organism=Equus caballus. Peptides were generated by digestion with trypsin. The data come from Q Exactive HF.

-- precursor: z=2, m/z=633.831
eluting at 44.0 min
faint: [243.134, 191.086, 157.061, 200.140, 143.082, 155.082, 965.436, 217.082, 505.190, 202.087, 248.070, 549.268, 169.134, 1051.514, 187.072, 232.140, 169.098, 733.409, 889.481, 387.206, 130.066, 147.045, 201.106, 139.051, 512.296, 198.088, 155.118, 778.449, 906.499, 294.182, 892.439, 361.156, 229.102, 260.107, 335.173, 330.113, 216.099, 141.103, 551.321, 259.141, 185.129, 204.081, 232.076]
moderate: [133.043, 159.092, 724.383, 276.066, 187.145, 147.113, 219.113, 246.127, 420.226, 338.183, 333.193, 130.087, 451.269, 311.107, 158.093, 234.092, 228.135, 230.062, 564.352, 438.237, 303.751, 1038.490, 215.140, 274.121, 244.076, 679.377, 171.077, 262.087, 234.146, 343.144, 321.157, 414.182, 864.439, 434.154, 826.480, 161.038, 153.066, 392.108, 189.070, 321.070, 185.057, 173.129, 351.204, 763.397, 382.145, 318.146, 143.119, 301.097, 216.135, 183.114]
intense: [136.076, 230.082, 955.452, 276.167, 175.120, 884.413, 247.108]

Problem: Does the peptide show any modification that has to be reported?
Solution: Yes, carbamidomethylation on C1.

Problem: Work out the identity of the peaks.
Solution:
| m/z | ion |
|---|---|
| 147.113 | y1 +K |
| 294.182 | y2 +F |
| 351.204 | y3 +G |
| 438.237 | y4 +S |
| 551.321 | y5 +I |
| 679.377 | y7 +GA |
| 778.449 | y8 +V |
| 262.087 | b2 +C[Carbamidomethyl]T |
| 361.156 | b3 +V |
| 130.087 | y1-17 |
| 333.193 | y3-18 |
| 420.226 | y4-18 |
| 889.481 | y9-17 |
| 244.076 | b2-18 |
| 343.144 | b3-18 |
| 133.043 | a1 |
| 234.092 | a2 |
| 228.135 | internal VGA |

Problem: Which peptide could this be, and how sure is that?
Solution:
- C[Carbamidomethyl]TVQVGAISGFK 99%
Another precursor seems to contribute: YM[Oxidation]AC[Carbamidomethyl]C[Carbamidomethyl]LLYR [z=2] - y1 175.120, b2 311.107, y2 338.183, b3 382.145, y3 451.269, y4 564.352, y5 724.383, y6 884.413, y7 955.452